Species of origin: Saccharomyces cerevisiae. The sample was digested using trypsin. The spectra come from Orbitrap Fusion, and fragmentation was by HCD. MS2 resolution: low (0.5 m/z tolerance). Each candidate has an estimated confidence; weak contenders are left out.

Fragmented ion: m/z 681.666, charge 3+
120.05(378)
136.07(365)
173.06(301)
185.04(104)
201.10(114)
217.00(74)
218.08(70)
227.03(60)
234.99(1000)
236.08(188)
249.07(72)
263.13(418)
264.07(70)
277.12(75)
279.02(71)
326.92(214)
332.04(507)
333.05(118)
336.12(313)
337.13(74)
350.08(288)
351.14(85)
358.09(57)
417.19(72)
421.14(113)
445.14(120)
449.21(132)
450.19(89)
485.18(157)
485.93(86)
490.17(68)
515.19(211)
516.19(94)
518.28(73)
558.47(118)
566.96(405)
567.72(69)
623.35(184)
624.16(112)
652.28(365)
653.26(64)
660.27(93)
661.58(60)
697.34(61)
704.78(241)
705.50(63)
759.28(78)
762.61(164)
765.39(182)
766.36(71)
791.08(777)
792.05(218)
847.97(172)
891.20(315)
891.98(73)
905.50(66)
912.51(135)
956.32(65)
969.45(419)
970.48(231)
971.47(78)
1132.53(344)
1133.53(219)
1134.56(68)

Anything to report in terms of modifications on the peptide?
Yes, namely a heavy SILAC label on R18.

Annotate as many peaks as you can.
y1+	185.04
y5+	515.19
y6+	652.28
y6++	326.92
y7+	765.39
y8+	912.51
y9+	969.45
y9++	485.18
y10+	1132.53
y10++	566.96
y11++	623.35
y12++	704.78
y13++	762.61
y14++	791.08
y16++	891.20
b2+	263.13
b3+	350.08
b3-H2O+	332.04
b4-H2O+	445.14
a2+	234.99
imm F	120.05
imm Y	136.07
b3+ isotope	351.14
y5+ isotope	516.19
y6+ isotope	653.26
y7+ isotope	766.36
y9+ isotope	970.48
y10+ isotope	1133.53

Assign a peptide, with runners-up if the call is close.
DFSIGDYIYGFIHGSSVR[+10.0083] 99%